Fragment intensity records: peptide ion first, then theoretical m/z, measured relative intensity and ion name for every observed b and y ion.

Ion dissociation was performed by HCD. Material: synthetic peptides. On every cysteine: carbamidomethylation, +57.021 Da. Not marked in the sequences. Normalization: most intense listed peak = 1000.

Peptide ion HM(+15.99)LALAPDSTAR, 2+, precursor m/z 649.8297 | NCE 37
175.1190 <172> [y1]
246.1561 <29> [y2]
285.1016 <455> [b2]
347.2037 <20> [y3]
398.1856 <94> [b3]
434.2358 <590> [y4]
469.2228 <103> [b4]
549.2627 <29> [y5]
582.3068 <36> [b5]
646.3155 <392> [y6]
653.3439 <60> [b6]
717.3526 <405> [y7]
830.4366 <406> [y8]
865.4236 <10> [b8]
901.4738 <595> [y9]
1014.5579 <1000> [y10]
1161.5933 <47> [y11]

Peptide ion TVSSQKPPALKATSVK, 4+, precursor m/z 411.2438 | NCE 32
147.1128 <511> [y1]
201.1234 <508> [b2]
246.1812 <71> [y2]
288.1554 <27> [b3]
317.2001 <82> [y6 2+]
333.2133 <57> [y3]
337.8781 <37> [y10 3+]
373.7422 <62> [y7 2+]
413.2269 <28> [b8 2+]
434.2609 <112> [y4]
452.2733 <121> [y13 3+]
457.7871 <264> [y9 2+]
481.2840 <483> [y14 3+]
505.2980 <413> [y5]
506.3135 <1000> [y10 2+]
514.3068 <56> [y15 3+]
570.3610 <200> [y11 2+]
633.3930 <394> [y6]
634.3903 <152> [y12 2+]
677.9062 <28> [y13 2+]
721.4223 <42> [y14 2+]
746.4771 <93> [y7]
817.5142 <49> [y8]
914.5670 <122> [y9]
1011.6197 <233> [y10]

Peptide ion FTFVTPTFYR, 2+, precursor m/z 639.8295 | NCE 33
175.1190 <85> [y1]
249.1234 <369> [b2]
338.1823 <31> [y2]
342.1792 <101> [y5 2+]
392.7030 <65> [y6 2+]
396.1918 <99> [b3]
485.2507 <34> [y3]
495.2602 <26> [b4]
515.7715 <3> [y8 2+]
586.2984 <55> [y4]
596.3079 <20> [b5]
683.3511 <1000> [y5]
693.3607 <3> [b6]
784.3988 <929> [y6]
794.4083 <8> [b7]
883.4672 <528> [y7]
1030.5356 <544> [y8]
1131.5834 <67> [y9]

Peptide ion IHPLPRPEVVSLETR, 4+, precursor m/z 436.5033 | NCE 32
138.5870 <2> [y2 2+]
175.1190 <116> [y1]
251.1503 <1000> [b2]
259.6503 <37> [y4 2+]
276.1666 <451> [y2]
303.1663 <11> [y5 2+]
348.2030 <9> [b3]
357.7241 <3> [b6 2+]
405.2092 <578> [y3]
409.2399 <2> [b11 3+]
461.2871 <10> [b4]
470.7718 <96> [b8 2+]
518.2933 <219> [y4]
520.3060 <149> [b9 2+]
569.8402 <38> [b10 2+]
593.3329 <4> [y10 2+]
605.3253 <448> [y5]
613.3562 <23> [b11 2+]
641.8593 <69> [y11 2+]
698.4014 <7> [y12 2+]
704.3937 <16> [y6]
746.9277 <3> [y13 2+]
940.5363 <12> [b8]
1029.5575 <4> [y9]
1039.6047 <11> [b9]
1225.7052 <2> [b11]